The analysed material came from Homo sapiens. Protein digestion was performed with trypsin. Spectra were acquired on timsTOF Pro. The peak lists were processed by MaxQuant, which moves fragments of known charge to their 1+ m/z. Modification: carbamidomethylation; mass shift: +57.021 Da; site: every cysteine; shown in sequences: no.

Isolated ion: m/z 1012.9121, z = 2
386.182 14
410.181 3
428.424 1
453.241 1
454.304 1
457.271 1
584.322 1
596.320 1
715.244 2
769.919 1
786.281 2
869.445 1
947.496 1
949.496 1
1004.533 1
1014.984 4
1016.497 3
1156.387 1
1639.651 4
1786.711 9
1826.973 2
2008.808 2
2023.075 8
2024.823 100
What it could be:
  THFPICIFCCGCCHR, strong, 90%
Molecular formula: C84H125N27O22S5
Calculated mass: 2023.8096 Da
Matched intensity: 81%
Cleavages seen: 5 of 14
From protein: Hepcidin (HAMP, P81172)
Species: Homo sapiens
Observed mass: 2023.810 Da
Order not fixed by the main ion series: T1-H2, P4-I5, C6-I7, C9-R15
Peak assignments:
b3	386.182
b5	596.320
y10(2+)	715.244
b7	869.445
b8	1016.497
y8	1156.387
y12	1639.651
y13	1786.711
p	2024.823